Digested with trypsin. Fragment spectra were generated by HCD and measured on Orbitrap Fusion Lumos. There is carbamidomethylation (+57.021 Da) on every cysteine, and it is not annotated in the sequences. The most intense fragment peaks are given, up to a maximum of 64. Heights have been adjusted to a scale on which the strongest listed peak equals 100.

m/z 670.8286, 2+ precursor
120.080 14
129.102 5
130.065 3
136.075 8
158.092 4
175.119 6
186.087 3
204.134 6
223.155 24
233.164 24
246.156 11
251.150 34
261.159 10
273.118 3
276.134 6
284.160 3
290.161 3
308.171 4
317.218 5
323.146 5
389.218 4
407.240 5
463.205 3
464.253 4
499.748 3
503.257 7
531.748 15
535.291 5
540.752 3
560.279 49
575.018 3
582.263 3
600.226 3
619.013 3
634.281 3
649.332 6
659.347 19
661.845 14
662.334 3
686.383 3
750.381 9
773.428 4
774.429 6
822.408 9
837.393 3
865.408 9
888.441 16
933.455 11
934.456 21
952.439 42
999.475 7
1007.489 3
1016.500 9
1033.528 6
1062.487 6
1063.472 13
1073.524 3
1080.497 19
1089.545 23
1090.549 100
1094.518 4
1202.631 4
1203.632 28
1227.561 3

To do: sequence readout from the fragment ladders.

Converting the precursor at m/z 670.8286 (2+) to neutral mass gives 1339.643 Da.

y ladder, read from the C-terminal end, beginning with water plus a proton (19.018):
y2 204.134: +185.116 = a gap, perhaps G + K
y3 317.218: +113.084 = L/I
y4 464.253: +147.035 = M(+15.99)
y5 535.291: +71.038 = A
y6 649.332: +114.041 = N
y7 750.381: +101.049 = T
y8 865.408: +115.027 = D
y9 952.439: +87.031 = S
y10 1080.497: +128.058 = Q
y11 1227.561: +147.064 = F
From the last y ion to the intact peptide (MH+): 113.09 = L/I

From a start of one proton (1.007), the b ions read from the N-terminal end:
b2 261.159: +260.152 = a gap, perhaps F + L/I
b3 389.218: +128.059 = Q

These steps get as far as LFQSDTNAM(+15.99)L[185.116], leaving the gaps open. L is written for L/I.

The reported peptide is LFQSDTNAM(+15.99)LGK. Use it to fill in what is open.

185.116 Da is GK, whose residues add up to 185.116.
The whole peptide comes to 1339.644 Da, against 1339.643 measured.

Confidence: 0.99
Matched peaks: imm F (120.080); y1-18 (129.102); y2 (204.134); a2 (233.164); b2 (261.159); y3 (317.218); b3 (389.218); y4 (464.253); y10-18^2 (531.748); y5 (535.291); y10^2 (540.752); y6 (649.332); y7-64 (686.383); y7 (750.381); y8 (865.408); y9-64 (888.441); y9 (952.439); y10-64 (1016.500); y10-18 (1062.487); y10-17 (1063.472); b10-64 (1073.524); y10 (1080.497); y11 (1227.561)
Looks chimeric with: HIGVCISVANNR (2+), giving y1 (175.119); b2 (251.150); b3 (308.171); b4 (407.240); y7 (773.428); y8 (933.455); y10 (1089.545); y11 (1202.631)